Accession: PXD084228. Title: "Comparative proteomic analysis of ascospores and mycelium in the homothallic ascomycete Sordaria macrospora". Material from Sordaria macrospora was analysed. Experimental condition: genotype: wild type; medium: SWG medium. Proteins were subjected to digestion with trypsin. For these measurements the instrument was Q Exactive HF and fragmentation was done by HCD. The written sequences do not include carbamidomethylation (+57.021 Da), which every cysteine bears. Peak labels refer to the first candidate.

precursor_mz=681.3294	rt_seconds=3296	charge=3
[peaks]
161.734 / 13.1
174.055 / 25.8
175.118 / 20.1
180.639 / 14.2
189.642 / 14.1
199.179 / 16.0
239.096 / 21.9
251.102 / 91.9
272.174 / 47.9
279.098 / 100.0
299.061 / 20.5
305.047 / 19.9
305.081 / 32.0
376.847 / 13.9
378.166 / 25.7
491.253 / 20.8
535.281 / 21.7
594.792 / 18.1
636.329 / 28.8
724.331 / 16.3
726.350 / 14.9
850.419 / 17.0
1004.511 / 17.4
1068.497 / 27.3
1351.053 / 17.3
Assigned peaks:
y1+ 175.118
a2+ 251.102
b2+ 279.098
b3+ 378.166
b4+ 491.253
y5+ 535.281
y6+ 636.329
y8+ 850.419
y10+ 1068.497
Call: DYVILGGGQAAM[+15.9949]DVTTTSAR [0.90]
PTMs: oxidation on M12
Molecular formula: C85H140N24O32S
Calculated monoisotopic mass: 2040.9786 Da
Bonds covered: 8 of 19
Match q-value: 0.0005
Taxon: Sordaria macrospora
Neutral mass: 2040.966 Da